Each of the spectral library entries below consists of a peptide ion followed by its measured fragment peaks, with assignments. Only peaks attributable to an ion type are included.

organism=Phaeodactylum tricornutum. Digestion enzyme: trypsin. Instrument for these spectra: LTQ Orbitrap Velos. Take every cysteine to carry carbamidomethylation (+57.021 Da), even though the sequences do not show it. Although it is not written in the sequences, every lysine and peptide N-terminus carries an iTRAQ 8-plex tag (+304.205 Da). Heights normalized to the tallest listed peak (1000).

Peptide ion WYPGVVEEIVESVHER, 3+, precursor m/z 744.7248
102.055;209 (imm E)
136.076;136 (imm Y)
155.081;155 (int PG)
175.119;156 (y1)
201.123;103 (int VE-CO)
229.118;214 (int VE)
254.150;151 (int PGV)
259.093;159 (int EE)
305.210;120 (intact tag)
358.161;135 (int VEE)
428.220;100 (y7^2+)
441.220;158 (y3)
482.261;101 (int PGVVE)
491.290;448 (b1)
540.286;126 (y4)
611.302;107 (int PGVVEE)
626.360;116 (a2)
627.319;436 (y5)
654.353;914 (b2)
756.362;778 (y6)
808.427;614 (b4)
855.430;1000 (y7)
879.501;129 (a5)
907.495;724 (b5)
968.517;416 (y8)
1006.564;258 (b6)
1097.560;391 (y9)
1135.607;175 (b7)
1226.602;404 (y10)
1264.647;350 (b8)
1325.667;207 (y11)
Match confidence: confident

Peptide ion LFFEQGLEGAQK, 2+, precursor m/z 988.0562
101.071;79 (imm Q)
102.055;59 (imm E)
305.209;306 (intact tag)
390.299;166 (a1)
418.293;1000 (b1)
451.315;288 (y1)
537.366;209 (a2)
562.345;75 (y2-NH3)
565.362;441 (b2)
579.371;97 (y2)
650.416;58 (y3)
684.435;129 (a3)
707.431;163 (y4)
712.428;215 (b3)
836.476;93 (y5)
841.474;225 (b4)
969.527;121 (b5)
1006.584;81 (y7)
1026.551;189 (b6)
1139.632;77 (b7)
Match confidence: confident